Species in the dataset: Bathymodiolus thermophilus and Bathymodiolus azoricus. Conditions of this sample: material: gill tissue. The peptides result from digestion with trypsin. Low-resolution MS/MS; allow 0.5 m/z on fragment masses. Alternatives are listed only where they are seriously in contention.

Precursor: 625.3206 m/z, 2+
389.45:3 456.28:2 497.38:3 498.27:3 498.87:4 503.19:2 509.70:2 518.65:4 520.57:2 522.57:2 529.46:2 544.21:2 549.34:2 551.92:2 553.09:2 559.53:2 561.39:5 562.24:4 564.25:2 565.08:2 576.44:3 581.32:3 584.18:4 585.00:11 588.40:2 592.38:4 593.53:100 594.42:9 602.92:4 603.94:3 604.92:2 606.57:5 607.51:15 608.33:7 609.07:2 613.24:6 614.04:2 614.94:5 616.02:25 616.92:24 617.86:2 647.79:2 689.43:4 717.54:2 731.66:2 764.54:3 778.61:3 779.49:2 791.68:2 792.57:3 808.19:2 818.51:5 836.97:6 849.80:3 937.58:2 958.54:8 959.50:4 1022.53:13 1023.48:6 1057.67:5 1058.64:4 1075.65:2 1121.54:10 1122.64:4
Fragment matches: 689.43 (y5); 818.51 (y6 +E); 1022.53 (y8 +GM[Oxidation]); 1121.54 (y9 +V); 1075.65 (b9); 544.21 (b5-NH3); 616.02 (prec-H2O^2); 1023.48 (y8 isotope); 1122.64 (y9 isotope)
Proposed peptide: KVGM[Oxidation]EWNTIR, very strong, 99%
Modifications: oxidation on M4; Calculated monoisotopic mass: 1248.6285 Da; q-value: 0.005; Order taken from the database: G3-M4, W6-I9